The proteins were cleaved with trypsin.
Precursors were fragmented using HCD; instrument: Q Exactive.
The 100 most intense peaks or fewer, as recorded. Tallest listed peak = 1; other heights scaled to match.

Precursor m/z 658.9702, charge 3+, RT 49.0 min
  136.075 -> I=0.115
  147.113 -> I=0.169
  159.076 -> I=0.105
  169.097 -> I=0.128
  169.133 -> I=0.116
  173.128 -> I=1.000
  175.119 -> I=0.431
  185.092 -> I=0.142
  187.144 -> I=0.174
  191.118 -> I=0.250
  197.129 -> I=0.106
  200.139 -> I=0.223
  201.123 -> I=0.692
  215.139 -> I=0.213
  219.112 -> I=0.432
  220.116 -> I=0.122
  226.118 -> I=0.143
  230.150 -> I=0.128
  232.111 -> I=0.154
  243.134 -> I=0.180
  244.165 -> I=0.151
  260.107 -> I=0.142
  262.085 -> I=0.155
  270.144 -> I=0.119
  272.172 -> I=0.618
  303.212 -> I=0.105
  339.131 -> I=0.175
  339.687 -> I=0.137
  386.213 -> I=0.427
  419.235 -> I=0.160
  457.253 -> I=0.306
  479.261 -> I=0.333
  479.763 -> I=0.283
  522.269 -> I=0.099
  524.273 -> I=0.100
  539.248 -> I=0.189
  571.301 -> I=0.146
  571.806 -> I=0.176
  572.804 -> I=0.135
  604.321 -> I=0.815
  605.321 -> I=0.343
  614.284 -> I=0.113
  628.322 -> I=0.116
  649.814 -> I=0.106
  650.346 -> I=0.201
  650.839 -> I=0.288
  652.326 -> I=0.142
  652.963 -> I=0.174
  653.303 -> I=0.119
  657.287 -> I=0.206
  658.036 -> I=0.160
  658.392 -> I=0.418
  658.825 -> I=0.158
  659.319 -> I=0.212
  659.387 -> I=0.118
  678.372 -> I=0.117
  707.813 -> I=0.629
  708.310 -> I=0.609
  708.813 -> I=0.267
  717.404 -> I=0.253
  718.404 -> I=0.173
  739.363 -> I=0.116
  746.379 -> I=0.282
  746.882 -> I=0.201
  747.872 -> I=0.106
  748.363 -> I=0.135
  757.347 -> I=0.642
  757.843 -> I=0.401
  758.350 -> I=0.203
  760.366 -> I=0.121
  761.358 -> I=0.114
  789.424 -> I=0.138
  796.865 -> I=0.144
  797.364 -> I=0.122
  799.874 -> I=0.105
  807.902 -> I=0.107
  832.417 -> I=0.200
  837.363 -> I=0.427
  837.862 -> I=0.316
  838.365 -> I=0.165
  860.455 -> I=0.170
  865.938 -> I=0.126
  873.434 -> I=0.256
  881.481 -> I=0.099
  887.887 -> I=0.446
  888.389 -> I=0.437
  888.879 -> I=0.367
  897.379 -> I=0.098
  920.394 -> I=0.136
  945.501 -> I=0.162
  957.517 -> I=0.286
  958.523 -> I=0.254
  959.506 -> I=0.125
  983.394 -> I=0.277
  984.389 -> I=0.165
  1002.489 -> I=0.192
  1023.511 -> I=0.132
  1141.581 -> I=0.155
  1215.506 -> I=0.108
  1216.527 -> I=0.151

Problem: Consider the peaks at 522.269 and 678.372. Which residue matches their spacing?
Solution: The residue matching the gap of 156.103 is arginine (R), residue mass 156.101.

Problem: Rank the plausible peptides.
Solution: SLTC[+57.0215]VTSSC[+57.0215]WDRPYSR (0.99)

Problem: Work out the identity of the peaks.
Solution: 136.075 [immonium Y] | 173.128 [a2] | 175.119 [y1] | 201.123 [b2] | 339.687 [y5++] | 522.269 [y4] | 652.963 [precursor-H2O+++] | 653.303 [precursor-H2O+++ isotope] | 657.287 [y10++] | 678.372 [y5] | 707.813 [y11++] | 708.310 [y11++ isotope] | 708.813 [y11++ 2nd isotope] | 757.347 [y12++] | 757.843 [y12++ isotope] | 758.350 [y12++ 2nd isotope] | 837.363 [y13++] | 837.862 [y13++ isotope] | 838.365 [y13++ 2nd isotope] | 887.887 [y14++] | 888.389 [y14++ isotope]

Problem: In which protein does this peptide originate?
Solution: Glycine dehydrogenase (decarboxylating), mitochondrial (Gldc, Q91W43), residues 956 to 971.

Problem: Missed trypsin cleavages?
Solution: It has none.

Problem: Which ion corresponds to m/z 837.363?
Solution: The signal at m/z 837.363 is annotated y13++: the last 13 residues (CVTSSCWDRPYSR), charge 2+.

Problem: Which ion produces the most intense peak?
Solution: That's a2 at m/z 173.128, in other words the first 2 residues (SL), charge 1+, minus CO.